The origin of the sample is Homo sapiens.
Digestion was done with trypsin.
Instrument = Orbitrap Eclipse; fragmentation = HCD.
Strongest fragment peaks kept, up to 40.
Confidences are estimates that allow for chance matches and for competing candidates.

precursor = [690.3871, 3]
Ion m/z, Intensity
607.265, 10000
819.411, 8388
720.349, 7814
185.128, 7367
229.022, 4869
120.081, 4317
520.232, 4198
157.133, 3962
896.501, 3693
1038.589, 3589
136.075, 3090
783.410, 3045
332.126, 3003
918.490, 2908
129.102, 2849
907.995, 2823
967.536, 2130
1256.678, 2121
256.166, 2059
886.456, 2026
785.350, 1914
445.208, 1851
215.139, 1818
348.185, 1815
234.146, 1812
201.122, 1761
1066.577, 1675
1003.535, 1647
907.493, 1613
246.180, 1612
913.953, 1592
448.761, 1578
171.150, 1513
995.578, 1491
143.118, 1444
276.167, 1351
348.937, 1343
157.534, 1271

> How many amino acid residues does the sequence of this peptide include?
20 amino acid residues.

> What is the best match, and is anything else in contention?
* IAAPLTKVDEIVVLSGDNSK	confident, 99%

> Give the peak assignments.
y2 at 234.146; y3 at 348.185; y5 at 520.232; y6 at 607.265; y7 at 720.349; y8 at 819.411; y9 at 918.490; y17(2+) at 907.493; b2 at 185.128; b3 at 256.166; b10 at 1038.589; y1-H2O at 129.102; y4-H2O at 445.208; a2 at 157.133; internal LS at 201.122; internal LT at 215.139; y17(2+) M+1 at 907.995